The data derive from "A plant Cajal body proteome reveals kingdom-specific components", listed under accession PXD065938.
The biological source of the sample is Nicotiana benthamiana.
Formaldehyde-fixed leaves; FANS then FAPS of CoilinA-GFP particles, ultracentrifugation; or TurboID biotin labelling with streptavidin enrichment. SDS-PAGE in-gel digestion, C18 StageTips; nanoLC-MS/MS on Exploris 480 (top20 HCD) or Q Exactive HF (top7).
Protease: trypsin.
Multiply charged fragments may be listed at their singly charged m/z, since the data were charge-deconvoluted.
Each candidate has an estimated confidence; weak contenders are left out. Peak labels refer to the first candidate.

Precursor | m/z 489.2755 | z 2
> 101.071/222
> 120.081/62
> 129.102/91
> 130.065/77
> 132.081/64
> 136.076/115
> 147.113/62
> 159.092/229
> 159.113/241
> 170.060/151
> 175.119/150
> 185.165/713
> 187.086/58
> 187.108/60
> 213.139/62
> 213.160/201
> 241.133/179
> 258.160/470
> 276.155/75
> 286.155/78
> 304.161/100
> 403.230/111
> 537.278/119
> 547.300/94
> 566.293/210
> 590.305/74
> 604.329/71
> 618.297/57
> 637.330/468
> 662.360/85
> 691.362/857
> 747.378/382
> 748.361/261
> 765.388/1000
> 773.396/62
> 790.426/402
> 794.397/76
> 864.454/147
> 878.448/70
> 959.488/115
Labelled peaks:
| m/z | ion |
|---|---|
| 101.071 | Q immonium |
| 136.076 | Y immonium |
| 175.119 | y1 |
| 185.165 | a2 |
| 213.160 | b2 |
| 304.161 | y2 |
| 403.230 | y3 |
| 566.293 | y4 |
| 637.330 | y5 |
| 747.378 | y6-H2O |
| 748.361 | y6-NH3 |
| 765.388 | y6 |
| 864.454 | y7 |
Peptide: LVQAYVER (99%)
Mods: none
Elemental formula: C44H72N12O13
Calculated monoisotopic mass: 976.5342 Da
Mass error: +2.3 ppm
Intensity explained: 50%
Cleavages seen: 7 of 7
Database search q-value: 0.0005
Observed mass: 976.536 Da
Order taken from the database: none